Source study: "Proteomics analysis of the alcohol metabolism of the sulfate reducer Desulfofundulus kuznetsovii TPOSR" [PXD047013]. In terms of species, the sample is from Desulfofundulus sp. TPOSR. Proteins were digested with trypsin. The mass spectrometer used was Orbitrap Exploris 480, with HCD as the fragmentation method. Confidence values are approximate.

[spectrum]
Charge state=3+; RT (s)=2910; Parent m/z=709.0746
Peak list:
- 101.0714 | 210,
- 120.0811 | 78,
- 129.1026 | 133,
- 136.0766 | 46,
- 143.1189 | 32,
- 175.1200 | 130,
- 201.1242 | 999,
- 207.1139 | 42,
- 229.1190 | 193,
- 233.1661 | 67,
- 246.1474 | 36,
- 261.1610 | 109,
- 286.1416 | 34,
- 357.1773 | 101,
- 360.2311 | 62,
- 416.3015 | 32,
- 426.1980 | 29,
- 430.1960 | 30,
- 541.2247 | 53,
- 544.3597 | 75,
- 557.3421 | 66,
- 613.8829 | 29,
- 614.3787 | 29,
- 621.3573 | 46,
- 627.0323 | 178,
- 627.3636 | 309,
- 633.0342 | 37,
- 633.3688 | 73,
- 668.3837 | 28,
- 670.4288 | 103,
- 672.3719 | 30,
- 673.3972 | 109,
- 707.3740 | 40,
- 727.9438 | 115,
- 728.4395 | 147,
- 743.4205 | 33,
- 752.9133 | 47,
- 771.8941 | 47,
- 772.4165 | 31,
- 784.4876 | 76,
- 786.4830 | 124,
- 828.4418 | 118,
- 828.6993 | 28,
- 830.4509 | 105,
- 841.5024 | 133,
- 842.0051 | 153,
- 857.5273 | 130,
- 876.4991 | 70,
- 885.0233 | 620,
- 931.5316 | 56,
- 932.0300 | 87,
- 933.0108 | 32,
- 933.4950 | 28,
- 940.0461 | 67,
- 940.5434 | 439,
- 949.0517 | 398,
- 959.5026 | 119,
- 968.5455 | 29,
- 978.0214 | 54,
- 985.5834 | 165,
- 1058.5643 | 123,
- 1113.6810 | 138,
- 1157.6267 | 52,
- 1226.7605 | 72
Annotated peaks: {"y1": 175.12, "y3": 416.30, "y4": 544.36, "y5": 673.40, "y6": 786.48, "y7": 857.53, "y8": 985.58, "y9": 1113.68, "y9(2+)": 557.34, "y10": 1226.76, "y10(2+)": 613.88, "y11(2+)": 670.43, "y12(2+)": 727.94, "y13(2+)": 784.49, "y14(2+)": 841.50, "y15(2+)": 885.02, "y16(2+)": 949.05, "y16(3+)": 633.03, "b2": 229.12, "b3": 357.18, "y8-NH3": 968.55, "y15-NH3(2+)": 876.50, "y16-H2O(2+)": 940.05, "y16-NH3(2+)": 940.54, "b4-H2O": 426.20, "b5-NH3": 541.22, "a2": 201.12, "internal-SNLD": 430.20, "immonium Q": 101.07, "y10(2+) isotope": 614.38, "y16(3+) isotope": 633.37, "y12(2+) isotope": 728.44, "y14(2+) isotope": 842.01}
Assignment: DIQSNLDLLKQALEQLKR, probability 0.99
Molecular formula: C92H161N27O30 | Calculated mass: 2124.1903 Da | Matched intensity: 70% | Backbone bonds with an ion: 15 of 17 | Protein: Flagellar Assembly Protein A N-terminal region domain-containing protein (SAMN02745219_01335, A0A1M6EZ79) | Location: 269-286 | Order not fixed by the main ion series: D1-I2, L16-K17